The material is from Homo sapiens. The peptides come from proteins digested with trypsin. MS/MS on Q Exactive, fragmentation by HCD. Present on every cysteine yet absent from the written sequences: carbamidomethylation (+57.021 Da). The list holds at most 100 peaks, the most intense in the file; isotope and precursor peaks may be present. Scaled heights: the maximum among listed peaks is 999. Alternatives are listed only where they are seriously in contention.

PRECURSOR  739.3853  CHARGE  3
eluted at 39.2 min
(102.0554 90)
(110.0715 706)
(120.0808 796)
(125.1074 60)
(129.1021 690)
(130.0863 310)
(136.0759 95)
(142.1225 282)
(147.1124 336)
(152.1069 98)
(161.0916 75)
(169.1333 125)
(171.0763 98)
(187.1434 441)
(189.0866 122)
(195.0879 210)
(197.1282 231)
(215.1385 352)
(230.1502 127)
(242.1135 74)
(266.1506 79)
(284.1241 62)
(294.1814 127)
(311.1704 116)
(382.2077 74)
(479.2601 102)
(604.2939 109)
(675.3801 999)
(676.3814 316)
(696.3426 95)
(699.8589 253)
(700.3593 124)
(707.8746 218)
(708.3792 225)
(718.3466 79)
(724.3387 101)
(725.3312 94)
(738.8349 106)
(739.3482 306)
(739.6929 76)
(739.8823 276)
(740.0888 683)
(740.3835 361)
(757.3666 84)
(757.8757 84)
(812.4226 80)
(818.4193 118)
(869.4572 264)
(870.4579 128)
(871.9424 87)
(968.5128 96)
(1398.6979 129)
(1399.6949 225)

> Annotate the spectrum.
147.1124 (y1) | 294.1814 (y2) | 479.2601 (y4) | 675.3801 (y6) | 869.4572 (y8) | 1398.6979 (y13) | 699.8589 (y13^2) | 757.3666 (y14^2) | 871.9424 (y16^2) | 215.1385 (b2) | 818.4193 (b8) | 129.1021 (y1-18) | 130.0863 (y1-17) | 812.4226 (y15-18^2) | 197.1282 (b2-18) | 187.1434 (a2) | 161.0916 (int(TS-28)) | 171.0763 (int(TS-18)) | 189.0866 (int(TS)) | 195.0879 (int(GH)) | 230.1502 (int(TK)) | 284.1241 (int(PEG)) | 311.1704 (int(PVN)) | 382.2077 (int(PVNA)) | 102.0554 (imm. E) | 110.0715 (imm. H) | 120.0808 (imm. F) | 676.3814 (y6 iso1) | 700.3593 (y13^2 iso1) | 870.4579 (y8 iso1)

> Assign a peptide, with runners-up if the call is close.
LTSTATKDPEGFVGHPVNAFK (99%)

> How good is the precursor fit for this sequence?
Since the calculated m/z is 739.3831, the error works out to +3.0 ppm.

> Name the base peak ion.
The peak at m/z 675.3801 comes from y6, that is, the last 6 residues (PVNAFK), charge 1+.

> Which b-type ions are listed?
b2 and b8.